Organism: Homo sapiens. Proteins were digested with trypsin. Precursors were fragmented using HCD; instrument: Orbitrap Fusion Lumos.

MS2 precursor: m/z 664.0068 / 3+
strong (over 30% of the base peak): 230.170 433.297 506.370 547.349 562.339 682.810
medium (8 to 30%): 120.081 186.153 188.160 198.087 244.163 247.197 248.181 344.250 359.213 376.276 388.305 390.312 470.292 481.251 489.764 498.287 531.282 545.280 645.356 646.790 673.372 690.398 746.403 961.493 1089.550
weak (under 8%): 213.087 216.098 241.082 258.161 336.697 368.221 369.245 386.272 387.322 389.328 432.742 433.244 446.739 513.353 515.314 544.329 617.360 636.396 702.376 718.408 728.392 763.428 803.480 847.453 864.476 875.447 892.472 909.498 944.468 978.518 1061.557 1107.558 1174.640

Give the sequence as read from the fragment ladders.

The neutral mass calculated from the precursor m/z 664.0068 and charge 3+ is 1988.999 Da.

y ladder, starting at 19.018 for water plus a proton, read from the C-terminus:
y1 376.276: +357.258 = K(+229.16)
y2 433.297: +57.021 = G
y3 562.339: +129.042 = E
y4 690.398: +128.059 = Q
y5 803.480: +113.082 = L/I
MH+ minus the last y ion: 1186.53 = a stretch that the mass alone does not identify

Take a proton (1.007) as the start and read the b series from the N-terminus:
b1 386.272: +385.265 = R with the terminal +229.16
b2 515.314: +129.042 = E
b4 763.428: +248.114 = tentatively F + T, order unknown
b5 892.472: +129.044 = E

Across the two ladders, b 892.472 to the complement of y 803.480: 295.06 = a stretch that the mass alone does not identify

Partial sequence: [TMT6plex]-RE[gap 248.114]E[gap 295.06]LQEGK[TMT6plex]. Read L as L or I.

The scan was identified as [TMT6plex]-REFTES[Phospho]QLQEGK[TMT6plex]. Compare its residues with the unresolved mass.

FT accounts for the 248.114 gap (calc. 248.116).
S[Phospho]Q accounts for the 295.06 gap (calc. 295.057).
The whole peptide comes to 1988.997 Da, against 1988.999 measured.

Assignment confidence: near certain
Fragment ions: 376.276 = y1 | 433.297 = y2 | 562.339 = y3 | 690.398 = y4 | 803.480 = y5 | 386.272 = b1 | 515.314 = b2 | 258.161 = b2^2 | 763.428 = b4 | 892.472 = b5 | 446.739 = b5^2 | 544.329 = y3-18 | 673.372 = y4-17 | 336.697 = y4-18^2 | 498.287 = b2-17 | 645.356 = b3-17 | 746.403 = b4-17 | 875.447 = b5-17 | 961.493 = b6-98 | 481.251 = b6-98^2 | 1089.550 = b7-98 | 545.280 = b7-98^2 | 864.476 = a5 | 120.081 = imm F | 230.170 = whole tag